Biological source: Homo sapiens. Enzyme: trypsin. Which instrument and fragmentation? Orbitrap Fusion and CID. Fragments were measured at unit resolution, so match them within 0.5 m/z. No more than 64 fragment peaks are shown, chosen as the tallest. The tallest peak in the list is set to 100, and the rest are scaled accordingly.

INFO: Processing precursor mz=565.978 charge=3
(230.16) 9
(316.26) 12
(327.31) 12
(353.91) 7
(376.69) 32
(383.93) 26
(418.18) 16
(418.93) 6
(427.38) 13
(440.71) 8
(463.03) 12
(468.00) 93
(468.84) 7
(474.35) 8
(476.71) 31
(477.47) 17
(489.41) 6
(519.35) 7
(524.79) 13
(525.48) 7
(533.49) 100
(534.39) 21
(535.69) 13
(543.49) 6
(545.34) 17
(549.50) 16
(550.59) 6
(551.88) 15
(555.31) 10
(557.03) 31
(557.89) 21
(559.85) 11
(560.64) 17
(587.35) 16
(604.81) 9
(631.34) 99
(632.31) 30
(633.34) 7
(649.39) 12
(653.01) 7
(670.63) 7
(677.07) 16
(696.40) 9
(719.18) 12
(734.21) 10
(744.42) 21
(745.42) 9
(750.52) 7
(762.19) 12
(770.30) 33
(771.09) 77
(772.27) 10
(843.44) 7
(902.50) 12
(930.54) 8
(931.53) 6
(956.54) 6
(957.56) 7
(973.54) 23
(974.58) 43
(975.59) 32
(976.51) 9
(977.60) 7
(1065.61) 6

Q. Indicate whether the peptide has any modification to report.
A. Yes: a TMT 6/10/11-plex tag on the N-terminus and carbamidomethylation on C13.

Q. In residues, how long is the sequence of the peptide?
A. A total of 14 residues.

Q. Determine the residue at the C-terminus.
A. Arginine [R].

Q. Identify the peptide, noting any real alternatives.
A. [TMT6plex]-AHSQLSVLPAAGC[Carbamidomethyl]R 99%

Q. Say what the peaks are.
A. {"y(4)": 463.03, "y(6)": 631.34, "y(6)^2+": 316.26, "y(7)": 744.42, "y(8)": 843.44, "y(9)": 930.54, "b(3)": 525.48, "b(4)^2+": 327.31, "b(5)^2+": 383.93, "b(6)^2+": 427.38, "b(7)^2+": 476.71, "b(8)": 1065.61, "b(8)^2+": 533.49, "b(11)^2+": 653.01, "b(7)-H2O^2+": 468.00, "y(6) isotope": 632.31, "y(7) isotope": 745.42, "y(9) isotope": 931.53}

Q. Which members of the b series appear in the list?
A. b3, b4, b5, b6, b7, b8 and b11.

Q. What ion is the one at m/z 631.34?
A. The ion at m/z 631.34 is y(6), corresponding to the last 6 residues (PAAGCR), charge 1+.

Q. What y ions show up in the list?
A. y4, y6, y7, y8 and y9.

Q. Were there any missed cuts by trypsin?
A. None present.